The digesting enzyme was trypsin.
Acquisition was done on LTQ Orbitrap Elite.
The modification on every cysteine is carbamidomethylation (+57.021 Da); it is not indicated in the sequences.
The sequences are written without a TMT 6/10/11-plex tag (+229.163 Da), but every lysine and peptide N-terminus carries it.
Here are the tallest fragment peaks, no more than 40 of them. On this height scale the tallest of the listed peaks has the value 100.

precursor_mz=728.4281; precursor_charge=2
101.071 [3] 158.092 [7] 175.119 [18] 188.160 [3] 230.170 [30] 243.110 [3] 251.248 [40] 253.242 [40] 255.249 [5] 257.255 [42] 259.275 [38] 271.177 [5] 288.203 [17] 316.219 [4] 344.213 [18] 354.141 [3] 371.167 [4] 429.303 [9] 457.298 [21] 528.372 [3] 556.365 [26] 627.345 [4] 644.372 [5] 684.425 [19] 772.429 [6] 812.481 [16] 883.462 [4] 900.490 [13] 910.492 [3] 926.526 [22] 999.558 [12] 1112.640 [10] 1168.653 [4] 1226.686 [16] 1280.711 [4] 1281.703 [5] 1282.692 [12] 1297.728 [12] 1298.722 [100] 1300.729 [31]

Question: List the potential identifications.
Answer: NLVQQNIELR, high, 99%

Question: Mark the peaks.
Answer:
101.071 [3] [imm. Q] 158.092 [7] [y1-NH3] 175.119 [18] [y1] 188.160 [3] [unknown] 230.170 [30] [cleaved tag] 243.110 [3] [unknown] 251.248 [40] [unknown] 253.242 [40] [unknown] 255.249 [5] [unknown] 257.255 [42] [unknown] 259.275 [38] [unknown] 271.177 [5] [y2-NH3] 288.203 [17] [y2] 316.219 [4] [a1] 344.213 [18] [b1] 354.141 [3] [unknown] 371.167 [4] [internal QQN] 429.303 [9] [a2] 457.298 [21] [b2] 528.372 [3] [a3] 556.365 [26] [b3] 627.345 [4] [y5-NH3] 644.372 [5] [y5] 684.425 [19] [b4] 772.429 [6] [y6] 812.481 [16] [b5] 883.462 [4] [y7-NH3] 900.490 [13] [y7] 910.492 [3] [unknown] 926.526 [22] [b6] 999.558 [12] [y8] 1112.640 [10] [y9] 1168.653 [4] [b8] 1226.686 [16] [unknown] 1280.711 [4] [unknown] 1281.703 [5] [unknown] 1282.692 [12] [unknown] 1297.728 [12] [unknown] 1298.722 [100] [unknown] 1300.729 [31] [unknown]

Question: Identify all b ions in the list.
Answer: b1, b2, b3, b4, b5, b6 and b8.

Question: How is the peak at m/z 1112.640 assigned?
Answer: It is y9 at m/z 1112.640: the last 9 residues (LVQQNIELR), charge 1+.

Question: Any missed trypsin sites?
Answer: There are none.